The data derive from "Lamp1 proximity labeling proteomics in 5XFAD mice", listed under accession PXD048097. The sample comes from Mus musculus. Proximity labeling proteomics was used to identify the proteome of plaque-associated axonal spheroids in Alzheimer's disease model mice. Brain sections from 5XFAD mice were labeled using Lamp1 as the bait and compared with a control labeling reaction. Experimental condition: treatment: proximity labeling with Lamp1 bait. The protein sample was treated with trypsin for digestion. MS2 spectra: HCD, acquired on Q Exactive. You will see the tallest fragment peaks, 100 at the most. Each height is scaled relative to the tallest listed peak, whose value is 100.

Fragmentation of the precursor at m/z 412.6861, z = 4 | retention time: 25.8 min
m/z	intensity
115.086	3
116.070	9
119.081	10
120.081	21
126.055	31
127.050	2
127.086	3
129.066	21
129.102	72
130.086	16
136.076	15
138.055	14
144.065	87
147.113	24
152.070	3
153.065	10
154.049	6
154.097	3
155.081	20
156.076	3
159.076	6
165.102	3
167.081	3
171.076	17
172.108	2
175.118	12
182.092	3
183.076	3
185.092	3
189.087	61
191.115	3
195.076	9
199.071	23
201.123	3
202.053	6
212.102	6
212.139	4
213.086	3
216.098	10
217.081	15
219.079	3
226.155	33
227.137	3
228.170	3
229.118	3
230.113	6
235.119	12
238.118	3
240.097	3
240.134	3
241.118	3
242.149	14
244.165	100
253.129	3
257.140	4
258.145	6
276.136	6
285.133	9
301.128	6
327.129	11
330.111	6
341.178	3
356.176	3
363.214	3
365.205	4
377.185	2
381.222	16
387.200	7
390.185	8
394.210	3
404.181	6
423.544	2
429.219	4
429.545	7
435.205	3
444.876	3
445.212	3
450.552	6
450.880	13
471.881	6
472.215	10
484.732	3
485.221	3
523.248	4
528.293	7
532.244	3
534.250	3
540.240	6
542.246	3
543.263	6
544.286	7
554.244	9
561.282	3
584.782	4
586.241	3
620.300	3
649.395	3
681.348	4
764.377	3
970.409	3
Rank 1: DTQAM[Oxidation]KEM[Dioxidation]HFHPK
Match confidence: 80%
Next best: DTQAMKEM[Dioxidation]H[Oxidation]FHPK 5%
What each peak is for the first candidate: 147.113 = y1 | 244.165 = y2 | 381.222 = y3 | 191.115 = y3^2+ | 528.293 = y4 | 543.263 = y8^2+ | 435.205 = y10^3+ | 217.081 = b2 | 129.102 = y1-18 | 130.086 = y1-17 | 226.155 = y2-18 | 227.137 = y2-17 | 363.214 = y3-18 | 199.071 = b2-18 | 327.129 = b3-18 | 189.087 = a2 | 120.081 = imm. F